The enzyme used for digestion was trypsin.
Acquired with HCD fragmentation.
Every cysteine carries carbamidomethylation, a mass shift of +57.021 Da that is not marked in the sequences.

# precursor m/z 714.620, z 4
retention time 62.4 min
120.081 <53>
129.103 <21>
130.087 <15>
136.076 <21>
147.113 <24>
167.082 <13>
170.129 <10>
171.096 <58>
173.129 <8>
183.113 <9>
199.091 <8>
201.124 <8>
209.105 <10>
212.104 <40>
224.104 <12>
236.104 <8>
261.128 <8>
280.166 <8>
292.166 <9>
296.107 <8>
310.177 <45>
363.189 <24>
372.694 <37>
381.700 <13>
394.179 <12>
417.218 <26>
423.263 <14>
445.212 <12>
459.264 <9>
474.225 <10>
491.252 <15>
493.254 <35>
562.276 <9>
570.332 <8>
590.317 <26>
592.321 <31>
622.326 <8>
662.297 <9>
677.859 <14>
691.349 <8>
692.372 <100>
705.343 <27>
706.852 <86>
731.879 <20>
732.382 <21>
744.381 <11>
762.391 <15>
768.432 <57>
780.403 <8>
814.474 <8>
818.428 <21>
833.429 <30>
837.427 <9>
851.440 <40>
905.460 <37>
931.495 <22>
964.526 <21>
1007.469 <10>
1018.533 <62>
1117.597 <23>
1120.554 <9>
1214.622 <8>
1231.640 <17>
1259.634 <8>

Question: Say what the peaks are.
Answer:
  147.113 y1
  363.189 y3
  491.252 y4
  590.317 y5
  705.343 y6
  818.428 y7
  905.460 y8
  731.879 y13^2
  837.427 y15^2
  1231.640 y23^2
  209.105 b2
  493.254 b5
  592.321 b6
  780.403 b8
  851.440 b9
  964.526 b10
  129.103 y1-18
  130.087 y1-17
  474.225 y4-17
  762.391 b8-18
  381.700 b8-18^2
  833.429 b9-18
  417.218 b9-18^2
  173.129 int(VT-28)
  183.113 int(VT-18)
  201.124 int(VT)
  212.104 int(PN)
  261.128 int(LM[+15.9949])
  445.212 int(PSLM[+15.9949])
  120.081 imm. F
  732.382 y13^2+i

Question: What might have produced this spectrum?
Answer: AHNAVVTSAIFAPNPSLM[+15.9949]LSLDVQSEK (secure)

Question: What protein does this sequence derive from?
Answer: WD repeat-containing protein 44 (WDR44, Q5JSH3), residues 838 to 864.